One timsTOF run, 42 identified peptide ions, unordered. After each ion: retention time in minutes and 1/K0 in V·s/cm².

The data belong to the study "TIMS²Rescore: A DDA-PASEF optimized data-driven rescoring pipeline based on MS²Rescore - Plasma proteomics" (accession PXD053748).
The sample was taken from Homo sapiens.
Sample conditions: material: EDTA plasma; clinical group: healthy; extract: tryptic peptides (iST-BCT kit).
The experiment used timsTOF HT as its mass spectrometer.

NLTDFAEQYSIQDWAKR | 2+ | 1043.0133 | 50.3 min | 1.244
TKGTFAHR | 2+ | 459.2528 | 3.2 min | 0.789
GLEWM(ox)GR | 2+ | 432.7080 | 26.6 min | 0.752
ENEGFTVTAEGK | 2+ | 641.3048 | 25.5 min | 0.929
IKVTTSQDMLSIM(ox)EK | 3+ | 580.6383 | 41.7 min | 0.830
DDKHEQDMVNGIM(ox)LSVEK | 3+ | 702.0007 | 44.0 min | 0.883
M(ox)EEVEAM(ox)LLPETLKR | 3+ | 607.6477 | 46.4 min | 0.889
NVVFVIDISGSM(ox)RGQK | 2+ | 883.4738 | 48.5 min | 1.177
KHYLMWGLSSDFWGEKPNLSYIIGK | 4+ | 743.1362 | 51.3 min | 1.001
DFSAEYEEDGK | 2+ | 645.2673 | 24.3 min | 0.921
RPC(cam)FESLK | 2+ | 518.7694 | 20.4 min | 0.849
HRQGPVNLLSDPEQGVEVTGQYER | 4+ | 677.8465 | 45.9 min | 0.956
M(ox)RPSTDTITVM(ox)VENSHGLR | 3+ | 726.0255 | 33.3 min | 0.981
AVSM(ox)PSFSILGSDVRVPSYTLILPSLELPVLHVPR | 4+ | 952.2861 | 52.3 min | 1.134
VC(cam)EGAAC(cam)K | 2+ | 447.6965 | 5.2 min | 0.776
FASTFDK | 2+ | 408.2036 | 19.8 min | 0.737
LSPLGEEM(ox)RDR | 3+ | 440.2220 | 18.1 min | 0.763
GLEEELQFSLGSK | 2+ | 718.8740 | 50.0 min | 1.002
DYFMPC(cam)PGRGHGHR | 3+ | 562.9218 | 20.8 min | 0.806
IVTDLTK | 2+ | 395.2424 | 22.6 min | 0.775
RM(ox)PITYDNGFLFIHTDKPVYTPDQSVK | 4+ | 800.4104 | 48.3 min | 1.005
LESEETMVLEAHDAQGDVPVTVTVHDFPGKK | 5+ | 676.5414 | 47.5 min | 0.956
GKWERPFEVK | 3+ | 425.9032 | 26.0 min | 0.765
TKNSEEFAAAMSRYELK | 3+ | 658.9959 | 43.4 min | 0.943
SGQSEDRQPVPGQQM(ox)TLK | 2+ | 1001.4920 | 16.1 min | 1.163
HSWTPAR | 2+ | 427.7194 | 9.8 min | 0.771
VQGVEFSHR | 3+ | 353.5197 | 15.5 min | 0.702
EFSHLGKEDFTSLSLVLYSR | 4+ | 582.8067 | 51.0 min | 0.904
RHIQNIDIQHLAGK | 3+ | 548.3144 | 28.2 min | 0.847
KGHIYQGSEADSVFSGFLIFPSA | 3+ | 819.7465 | 52.0 min | 0.951
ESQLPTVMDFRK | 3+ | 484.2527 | 45.5 min | 0.803
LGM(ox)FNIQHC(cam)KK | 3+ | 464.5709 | 17.8 min | 0.738
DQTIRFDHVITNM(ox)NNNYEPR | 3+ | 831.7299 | 42.5 min | 0.938
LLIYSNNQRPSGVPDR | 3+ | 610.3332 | 35.4 min | 0.889
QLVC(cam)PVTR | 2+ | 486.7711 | 22.4 min | 0.841
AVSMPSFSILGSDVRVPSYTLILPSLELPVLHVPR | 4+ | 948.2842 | 52.5 min | 1.132
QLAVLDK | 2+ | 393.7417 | 27.1 min | 0.763
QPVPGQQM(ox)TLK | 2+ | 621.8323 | 16.9 min | 0.889
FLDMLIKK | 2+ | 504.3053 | 47.3 min | 0.857
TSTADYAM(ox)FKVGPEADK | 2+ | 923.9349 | 36.9 min | 1.148
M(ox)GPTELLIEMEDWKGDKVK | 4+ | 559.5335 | 50.2 min | 0.800
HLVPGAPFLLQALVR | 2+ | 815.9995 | 51.9 min | 1.107